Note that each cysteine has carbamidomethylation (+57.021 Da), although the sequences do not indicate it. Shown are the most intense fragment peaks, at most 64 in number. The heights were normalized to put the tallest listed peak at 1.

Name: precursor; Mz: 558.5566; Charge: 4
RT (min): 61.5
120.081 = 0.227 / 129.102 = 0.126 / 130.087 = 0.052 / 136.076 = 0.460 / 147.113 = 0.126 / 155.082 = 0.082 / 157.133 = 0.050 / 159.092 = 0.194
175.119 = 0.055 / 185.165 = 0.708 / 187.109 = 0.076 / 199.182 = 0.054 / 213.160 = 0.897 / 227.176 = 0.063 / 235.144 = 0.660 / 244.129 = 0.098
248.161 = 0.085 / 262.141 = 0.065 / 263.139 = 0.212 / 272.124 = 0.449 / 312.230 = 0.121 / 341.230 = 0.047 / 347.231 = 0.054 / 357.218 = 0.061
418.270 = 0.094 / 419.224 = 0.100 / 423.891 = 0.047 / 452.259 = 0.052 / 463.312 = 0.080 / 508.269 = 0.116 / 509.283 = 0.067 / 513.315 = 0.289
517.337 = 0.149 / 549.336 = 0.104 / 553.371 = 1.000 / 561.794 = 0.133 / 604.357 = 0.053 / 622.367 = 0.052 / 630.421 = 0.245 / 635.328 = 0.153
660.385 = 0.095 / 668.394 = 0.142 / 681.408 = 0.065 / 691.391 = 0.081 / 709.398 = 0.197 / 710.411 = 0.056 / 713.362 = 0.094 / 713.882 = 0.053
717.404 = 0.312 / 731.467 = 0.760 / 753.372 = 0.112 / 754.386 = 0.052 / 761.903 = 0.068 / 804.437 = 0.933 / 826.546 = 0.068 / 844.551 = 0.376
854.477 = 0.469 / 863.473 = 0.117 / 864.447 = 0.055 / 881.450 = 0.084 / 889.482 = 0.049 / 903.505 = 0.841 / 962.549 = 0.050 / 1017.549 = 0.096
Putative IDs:
#1 ALRPPSSPGVFGALQSFKEDK [90%]
Monoisotopic mass: 2230.1746 Da
Mass error: +10.1 ppm
Backbone bonds with an ion: 11 of 20
From protein: Lysine-specific demethylase PHF2 (Phf2, Q9WTU0)
Protein positions: 645-665
Order not shown by the fragments: A1-R3, P4-S6, G12-L14, S16-E19
Labelled peaks:
147.113	y1
262.141	y2
753.372	y6
881.450	y7
561.794	y10^2+
635.328	y11^2+
423.891	y11^3+
713.362	y13^2+
761.903	y14^2+
508.269	y14^3+
341.230	b3
622.367	b6
709.398	b7
863.473	b9
962.549	b10
129.102	y1-H2O
130.087	y1-NH3
244.129	y2-H2O
604.357	b6-H2O
691.391	b7-H2O
157.133	a2
681.408	a7
120.081	immonium F

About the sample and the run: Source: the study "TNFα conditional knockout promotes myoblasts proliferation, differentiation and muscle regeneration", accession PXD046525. Sample organism: Mus musculus. Sample details: material: primary myoblasts; genotype: floxed control (Tnf flox); time: 2 days differentiation; extract: nuclear protein fraction. Proteins were proteolysed with trypsin. The measurements used Orbitrap Exploris 480 as the mass spectrometer and HCD for fragmentation.